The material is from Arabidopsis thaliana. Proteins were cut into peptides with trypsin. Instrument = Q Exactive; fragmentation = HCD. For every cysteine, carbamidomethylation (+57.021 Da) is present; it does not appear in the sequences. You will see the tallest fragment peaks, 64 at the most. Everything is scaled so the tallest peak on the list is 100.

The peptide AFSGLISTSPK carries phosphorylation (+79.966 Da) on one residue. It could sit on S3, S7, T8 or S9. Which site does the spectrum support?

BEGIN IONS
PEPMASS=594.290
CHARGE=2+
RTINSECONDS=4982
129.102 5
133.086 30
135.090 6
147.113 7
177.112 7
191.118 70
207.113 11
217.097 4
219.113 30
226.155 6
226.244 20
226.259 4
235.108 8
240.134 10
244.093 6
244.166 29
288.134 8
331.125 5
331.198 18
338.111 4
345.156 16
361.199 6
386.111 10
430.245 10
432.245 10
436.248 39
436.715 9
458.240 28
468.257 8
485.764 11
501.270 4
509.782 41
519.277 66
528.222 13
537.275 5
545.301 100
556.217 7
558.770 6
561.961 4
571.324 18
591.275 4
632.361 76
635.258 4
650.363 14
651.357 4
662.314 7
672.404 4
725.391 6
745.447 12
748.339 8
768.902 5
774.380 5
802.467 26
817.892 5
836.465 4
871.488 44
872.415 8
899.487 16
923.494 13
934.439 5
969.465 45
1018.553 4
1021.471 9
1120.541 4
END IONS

Take y5 at 519.277, y6 at 632.361 and y8 at 802.467: this evidence fits S3 and not S7. It is S3, and not T8, that fits y5 at 519.277, y6 at 632.361 and y8 at 802.467. Compatible with y5 at 519.277, y6 at 632.361 and y8 at 802.467: S3. Not compatible: S9. Localized to S3: AFS(+79.97)GLISTSPK.

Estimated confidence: 99%
Assigned peaks: 147.113 (y1), 244.166 (y2), 331.198 (y3), 432.245 (y4), 519.277 (y5), 632.361 (y6), 745.447 (y7), 802.467 (y8), 969.465 (y9), 558.770 (y10++), 219.113 (b2), 386.111 (b3), 556.217 (b5), 129.102 (y1-H2O), 226.155 (y2-H2O), 501.270 (y5-H2O), 871.488 (y9-H3PO4), 436.248 (y9-H3PO4++), 1018.553 (y10-H3PO4), 509.782 (y10-H3PO4++), 288.134 (b3-H3PO4), 345.156 (b4-H3PO4), 458.240 (b5-H3PO4), 571.324 (b6-H3PO4), 191.118 (a2), 528.222 (a5), 545.301 (precursor-H3PO4++), 338.111 (int S(+79.97)GL)